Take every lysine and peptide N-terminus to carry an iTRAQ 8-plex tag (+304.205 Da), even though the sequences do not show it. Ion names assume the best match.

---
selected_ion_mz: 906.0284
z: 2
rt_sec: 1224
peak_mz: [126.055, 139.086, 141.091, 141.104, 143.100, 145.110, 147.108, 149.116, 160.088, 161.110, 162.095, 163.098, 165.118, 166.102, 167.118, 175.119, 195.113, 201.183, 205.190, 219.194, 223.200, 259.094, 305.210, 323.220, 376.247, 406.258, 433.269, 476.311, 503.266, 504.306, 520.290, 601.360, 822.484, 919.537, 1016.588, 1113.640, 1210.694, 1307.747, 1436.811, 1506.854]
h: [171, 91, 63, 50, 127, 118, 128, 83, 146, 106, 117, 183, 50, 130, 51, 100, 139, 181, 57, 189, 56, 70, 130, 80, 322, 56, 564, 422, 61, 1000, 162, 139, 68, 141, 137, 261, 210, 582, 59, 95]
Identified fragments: y1 +R at 175.119, y8 at 822.484, y9 +P at 919.537, y10 +P at 1016.588, y11 +P at 1113.640, y12 +P at 1210.694, y13 +P at 1307.747, b1 +A at 376.247, b2 +G at 433.269, b3 +A at 504.306, b4 +P at 601.360, a3 at 476.311, int PP-CO at 167.118, int PP at 195.113, tag ion at 305.210
Peptide: AGAPPPPPPPPSAVVR (high, 99%)
Molecular formula: C77[13C]7H135N22[15N]O21 | Calculated monoisotopic mass: 1810.0408 Da | Bonds covered: 9 of 15 | Measured neutral mass: 1810.042 Da | Order taken from the database: P9-V15

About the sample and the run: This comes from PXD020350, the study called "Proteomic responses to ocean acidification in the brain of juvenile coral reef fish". The sample is from Acanthochromis polyacanthus. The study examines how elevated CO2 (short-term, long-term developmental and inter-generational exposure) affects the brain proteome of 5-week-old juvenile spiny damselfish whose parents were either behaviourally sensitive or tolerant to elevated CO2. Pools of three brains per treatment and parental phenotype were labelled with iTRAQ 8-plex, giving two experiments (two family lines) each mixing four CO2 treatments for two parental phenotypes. Experimental condition: material: whole brain; time: juvenile, 5 weeks old; extract: protein, tryptic peptides, SCX fractionated; mixed channels: control and elevated CO2 (short-term, long-term, inter-generational) for sensitive and tolerant parental phenotypes. Digestion was done with trypsin. The instrument in this experiment was Q Exactive HF.